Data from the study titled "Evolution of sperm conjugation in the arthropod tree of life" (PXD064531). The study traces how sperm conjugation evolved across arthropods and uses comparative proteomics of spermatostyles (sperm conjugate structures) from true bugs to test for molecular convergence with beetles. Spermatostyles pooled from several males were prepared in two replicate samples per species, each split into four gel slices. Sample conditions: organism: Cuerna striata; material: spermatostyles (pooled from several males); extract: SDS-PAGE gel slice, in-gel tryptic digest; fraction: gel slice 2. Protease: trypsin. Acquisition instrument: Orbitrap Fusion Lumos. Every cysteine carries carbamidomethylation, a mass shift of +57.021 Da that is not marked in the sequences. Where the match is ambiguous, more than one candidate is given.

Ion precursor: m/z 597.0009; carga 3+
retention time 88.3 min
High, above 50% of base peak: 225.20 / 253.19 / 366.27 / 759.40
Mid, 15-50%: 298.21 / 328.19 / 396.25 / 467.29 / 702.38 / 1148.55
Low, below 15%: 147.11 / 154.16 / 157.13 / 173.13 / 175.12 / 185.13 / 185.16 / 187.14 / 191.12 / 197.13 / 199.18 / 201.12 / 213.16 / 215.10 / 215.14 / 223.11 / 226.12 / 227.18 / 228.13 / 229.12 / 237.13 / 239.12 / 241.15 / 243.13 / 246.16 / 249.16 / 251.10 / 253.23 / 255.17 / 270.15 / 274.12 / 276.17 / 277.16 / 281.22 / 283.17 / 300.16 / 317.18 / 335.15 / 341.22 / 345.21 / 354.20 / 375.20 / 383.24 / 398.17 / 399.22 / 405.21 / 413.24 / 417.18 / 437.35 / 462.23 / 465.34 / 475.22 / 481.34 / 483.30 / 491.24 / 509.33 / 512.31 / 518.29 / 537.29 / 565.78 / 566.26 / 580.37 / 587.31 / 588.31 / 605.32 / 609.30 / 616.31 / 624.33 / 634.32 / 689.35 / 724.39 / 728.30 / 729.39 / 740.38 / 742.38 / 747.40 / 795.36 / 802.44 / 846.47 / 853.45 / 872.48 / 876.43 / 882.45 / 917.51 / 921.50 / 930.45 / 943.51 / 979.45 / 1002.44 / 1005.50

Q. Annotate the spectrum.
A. 759.40 = y7, 702.38 = y6, 605.32 = y5, 872.48 = y8, 943.51 = y9, 747.40 = b6, 175.12 = y1, 276.17 = y2, 588.31 = y5-NH3, 518.29 = y4, 405.21 = b3, 341.22 = internal-VAIG, 846.47 = b7, 729.39 = b6-H2O, 249.16 = a2, 634.32 = b5, 616.31 = b5-H2O, 587.31 = y5-H2O, 742.38 = y7-NH3, 917.51 = b8, 277.16 = b2

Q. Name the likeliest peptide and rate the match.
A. YLQQTLVAIGPSLETR - 99%